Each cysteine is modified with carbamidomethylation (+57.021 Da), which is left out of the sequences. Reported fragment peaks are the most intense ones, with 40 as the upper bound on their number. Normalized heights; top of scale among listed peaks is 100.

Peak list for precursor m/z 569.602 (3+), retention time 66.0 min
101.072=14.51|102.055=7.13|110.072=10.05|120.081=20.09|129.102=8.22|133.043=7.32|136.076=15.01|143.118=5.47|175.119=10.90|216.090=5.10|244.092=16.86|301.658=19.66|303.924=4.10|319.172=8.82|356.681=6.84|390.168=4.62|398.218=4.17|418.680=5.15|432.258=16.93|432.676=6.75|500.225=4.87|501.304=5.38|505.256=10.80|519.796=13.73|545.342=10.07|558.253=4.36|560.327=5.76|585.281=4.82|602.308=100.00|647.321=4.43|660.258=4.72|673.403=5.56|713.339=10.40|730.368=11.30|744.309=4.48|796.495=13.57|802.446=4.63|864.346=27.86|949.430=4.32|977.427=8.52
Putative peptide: YGHAACFGLQPGCLR
Confidence: near certain, 99%
Intensity explained: 64%
Backbone bonds with an ion: 7 of 14
Source protein: Thimet oligopeptidase (Thop1, Q8C1A5)
Order taken from the database: Y1-A5, F7-G8, G12-L14
Explained peaks:
mz,ion
602.308,y5+
864.346,b8+
120.081,Imm-F
301.658,y5++
136.076,Imm-Y
101.072,Imm-Q
730.368,y6+
175.119,y1+
505.256,y4+
713.339,y6-NH3+
110.072,Imm-H
977.427,b9+
133.043,Imm-C(cam)
432.676,b8++
500.225,b5+
585.281,y5-NH3+
660.258,b6+
949.430,a9+

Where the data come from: The sample was sourced from Mus musculus. Experimental condition: genotype: wild type; health: healthy. The protein sample was treated with trypsin for digestion. These are HCD spectra acquired on Q Exactive HF-X.